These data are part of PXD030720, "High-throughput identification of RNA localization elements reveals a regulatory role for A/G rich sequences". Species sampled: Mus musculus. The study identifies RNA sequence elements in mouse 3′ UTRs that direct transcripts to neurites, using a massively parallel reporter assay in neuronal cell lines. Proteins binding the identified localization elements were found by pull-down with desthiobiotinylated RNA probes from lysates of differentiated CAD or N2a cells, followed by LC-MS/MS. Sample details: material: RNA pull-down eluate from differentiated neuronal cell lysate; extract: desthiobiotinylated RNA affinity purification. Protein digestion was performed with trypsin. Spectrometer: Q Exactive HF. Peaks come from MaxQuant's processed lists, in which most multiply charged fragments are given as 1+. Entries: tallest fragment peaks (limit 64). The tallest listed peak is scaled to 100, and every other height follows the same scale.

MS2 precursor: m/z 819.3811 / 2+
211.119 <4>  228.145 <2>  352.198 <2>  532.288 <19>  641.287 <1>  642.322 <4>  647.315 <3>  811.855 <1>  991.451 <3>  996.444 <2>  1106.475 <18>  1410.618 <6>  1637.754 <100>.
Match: ARPTTDSFDDYPPR
Assignment confidence: strong, 90%
Runners-up: none
Elemental formula: C71H104N20O25 | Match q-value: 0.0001 | Protein's organism: Mus musculus
Ion assignments:
mz,ion
211.12,b2-NH3
228.15,b2
352.20,y3-NH3
532.29,y4
642.32,b6
647.32,y5
991.45,b9
996.44,y8
1106.48,b10
1410.62,y12
1637.75,p